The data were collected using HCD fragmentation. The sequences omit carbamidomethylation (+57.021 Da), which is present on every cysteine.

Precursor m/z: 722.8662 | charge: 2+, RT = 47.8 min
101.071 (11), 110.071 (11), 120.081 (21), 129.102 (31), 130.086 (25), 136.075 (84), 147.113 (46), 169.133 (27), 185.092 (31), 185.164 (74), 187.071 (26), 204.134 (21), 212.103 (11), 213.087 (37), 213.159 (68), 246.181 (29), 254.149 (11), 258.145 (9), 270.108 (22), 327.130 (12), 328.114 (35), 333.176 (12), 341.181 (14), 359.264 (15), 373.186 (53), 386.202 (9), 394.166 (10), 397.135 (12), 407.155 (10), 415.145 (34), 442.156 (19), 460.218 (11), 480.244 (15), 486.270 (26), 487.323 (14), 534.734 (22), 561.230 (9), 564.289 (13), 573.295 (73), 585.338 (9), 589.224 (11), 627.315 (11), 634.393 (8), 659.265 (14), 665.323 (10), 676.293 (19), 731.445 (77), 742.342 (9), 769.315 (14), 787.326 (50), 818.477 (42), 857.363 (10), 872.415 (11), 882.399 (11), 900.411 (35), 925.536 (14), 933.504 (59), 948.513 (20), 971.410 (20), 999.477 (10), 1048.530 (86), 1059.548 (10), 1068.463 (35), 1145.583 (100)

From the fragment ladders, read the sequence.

Given a precursor m/z of 722.8662 and a charge of 2+, the neutral mass equals 1443.718 Da.

y ions, from the C-terminus, starting at water plus a proton (19.018):
y1 147.113: +128.095 = K
y2 246.181: +99.068 = V
y3 359.264: +113.083 = L/I
y4 487.323: +128.059 = Q
y5 634.393: +147.070 = F
y6 731.445: +97.052 = P
y7 818.477: +87.032 = S
y8 933.504: +115.027 = D
y9 1048.530: +115.026 = a gap consistent with D
y10 1145.583: +97.053 = P
MH+ minus the last y ion: 299.14 = unidentified residues

Partial sequence: <299.14>P<115.026>DSPFQLVK. Each L may be isoleucine.

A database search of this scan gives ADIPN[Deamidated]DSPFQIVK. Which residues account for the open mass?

299.14: ADI, 299.148 by calculation
115.026: N[Deamidated], 115.027 by calculation
Peptide mass: 1443.725 Da (calculated).

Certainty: high
Marked peaks: 101.071 imm Q, 120.081 imm F, 129.102 y1-H2O, 130.086 y1-NH3, 147.113 y1, 187.071 b2, 246.181 y2, 328.114 internal PN[Deamidated]D, 359.264 y3, 373.186 internal PFQ, 415.145 internal PN[Deamidated]DS, 460.218 internal SPFQ, 486.270 internal PFQI, 487.323 y4, 564.289 y10-H2O++, 573.295 y10++, 585.338 internal PFQIV, 634.393 y5, 659.265 internal PN[Deamidated]DSPF, 731.445 y6, 818.477 y7, 933.504 y8, 1048.530 y9, 1068.463 b10-H2O, 1145.583 y10